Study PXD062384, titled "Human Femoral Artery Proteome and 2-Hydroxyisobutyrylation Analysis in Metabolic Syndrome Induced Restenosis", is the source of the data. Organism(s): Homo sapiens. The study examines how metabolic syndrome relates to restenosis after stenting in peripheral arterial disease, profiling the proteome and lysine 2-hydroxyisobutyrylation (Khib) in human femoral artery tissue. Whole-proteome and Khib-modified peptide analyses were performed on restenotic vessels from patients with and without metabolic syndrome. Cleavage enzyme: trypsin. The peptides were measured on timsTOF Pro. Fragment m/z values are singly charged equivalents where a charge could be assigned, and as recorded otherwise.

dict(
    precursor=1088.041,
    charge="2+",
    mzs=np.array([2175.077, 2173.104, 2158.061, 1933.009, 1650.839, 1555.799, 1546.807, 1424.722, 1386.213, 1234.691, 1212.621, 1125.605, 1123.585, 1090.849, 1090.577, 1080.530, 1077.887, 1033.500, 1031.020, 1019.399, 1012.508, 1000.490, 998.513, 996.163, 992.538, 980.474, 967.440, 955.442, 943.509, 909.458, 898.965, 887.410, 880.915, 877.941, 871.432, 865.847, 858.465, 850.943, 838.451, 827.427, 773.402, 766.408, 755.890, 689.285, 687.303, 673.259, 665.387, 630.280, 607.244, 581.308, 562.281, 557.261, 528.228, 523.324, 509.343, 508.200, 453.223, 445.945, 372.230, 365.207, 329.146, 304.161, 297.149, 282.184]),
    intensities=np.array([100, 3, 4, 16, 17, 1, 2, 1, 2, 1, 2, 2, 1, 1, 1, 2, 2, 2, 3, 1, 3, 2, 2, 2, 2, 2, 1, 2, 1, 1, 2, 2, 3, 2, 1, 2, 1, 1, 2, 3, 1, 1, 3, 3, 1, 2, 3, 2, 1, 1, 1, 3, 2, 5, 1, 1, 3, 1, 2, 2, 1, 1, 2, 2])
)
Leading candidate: DQTDGLGLSYLSSHIANVER - 75%; alternatively none of these - 25%
Measured neutral mass: 2174.067 Da
Marked peaks: 304.161 is y2; 630.280 is b6; 687.303 is b7; 773.402 is y14 2+; 838.451 is y7; 858.465 is y16 2+; 887.410 is b9; 1012.508 is y9; 1125.605 is y10; 2175.077 is precursor